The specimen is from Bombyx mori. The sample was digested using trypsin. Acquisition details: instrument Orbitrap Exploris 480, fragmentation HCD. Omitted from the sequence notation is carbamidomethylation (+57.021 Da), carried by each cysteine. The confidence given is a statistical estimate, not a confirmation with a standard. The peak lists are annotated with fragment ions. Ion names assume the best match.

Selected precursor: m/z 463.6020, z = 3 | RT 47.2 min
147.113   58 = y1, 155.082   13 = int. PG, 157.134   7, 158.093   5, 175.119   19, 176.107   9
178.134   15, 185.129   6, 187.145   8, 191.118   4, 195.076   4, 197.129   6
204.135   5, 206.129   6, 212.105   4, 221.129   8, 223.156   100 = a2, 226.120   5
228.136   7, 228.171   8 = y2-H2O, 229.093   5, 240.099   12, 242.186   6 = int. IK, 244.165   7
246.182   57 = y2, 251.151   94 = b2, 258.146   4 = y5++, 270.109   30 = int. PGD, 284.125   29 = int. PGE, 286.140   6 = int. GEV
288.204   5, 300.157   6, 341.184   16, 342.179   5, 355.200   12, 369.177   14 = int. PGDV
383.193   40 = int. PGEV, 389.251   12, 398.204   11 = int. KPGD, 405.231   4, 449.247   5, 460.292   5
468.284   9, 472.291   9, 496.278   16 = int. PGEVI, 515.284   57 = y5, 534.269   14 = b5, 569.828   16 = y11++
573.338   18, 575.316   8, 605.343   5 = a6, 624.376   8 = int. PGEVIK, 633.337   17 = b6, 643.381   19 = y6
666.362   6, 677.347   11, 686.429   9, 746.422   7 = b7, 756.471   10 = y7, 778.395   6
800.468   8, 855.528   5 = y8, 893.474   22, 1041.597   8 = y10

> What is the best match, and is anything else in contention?
HLPGEVIKPGDVK
Certainty: very high
Also possible: nothing close

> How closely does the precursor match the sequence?
We calculate m/z 463.6014, so the error is +1.3 ppm.